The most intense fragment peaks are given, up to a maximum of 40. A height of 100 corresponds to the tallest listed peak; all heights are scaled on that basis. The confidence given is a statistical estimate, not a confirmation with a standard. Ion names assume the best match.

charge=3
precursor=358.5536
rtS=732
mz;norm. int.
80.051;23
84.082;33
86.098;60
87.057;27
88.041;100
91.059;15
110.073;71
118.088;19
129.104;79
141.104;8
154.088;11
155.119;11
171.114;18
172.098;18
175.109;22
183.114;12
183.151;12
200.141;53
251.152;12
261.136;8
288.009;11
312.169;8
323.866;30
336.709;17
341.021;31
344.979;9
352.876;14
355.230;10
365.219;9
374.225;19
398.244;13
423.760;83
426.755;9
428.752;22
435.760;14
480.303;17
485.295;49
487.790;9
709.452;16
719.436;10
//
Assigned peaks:
- 118.09: y1 +V
- 175.11: y2 +G
- 312.17: y3 +H
- 709.45: y6 +KRI
- 355.23: y6++
- 423.76: y7++ +H
- 480.30: y8++ +I
- 87.06: a1
- 200.14: a2
- 352.88: precursor-NH3+++
- 84.08: imm K-NH3
- 86.10: imm L/I
- 110.07: imm H
Putative peptide: NIHKRIHGV
Posterior probability: 99%
Chemical formula: C47H80N18O11; Calculated monoisotopic mass: 1072.6254 Da; Mass error: +12.6 ppm; Intensity explained: 43%; Bond coverage: 6 of 8; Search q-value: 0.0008; Protein's organism: Homo sapiens; Residues whose order the peaks leave open: K4-I6

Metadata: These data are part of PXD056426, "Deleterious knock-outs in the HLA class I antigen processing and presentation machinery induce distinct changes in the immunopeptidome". Sample origin: Homo sapiens. No protease was used to prepare these peptides. Peptides were fragmented with HCD and the spectra were recorded on Q Exactive HF.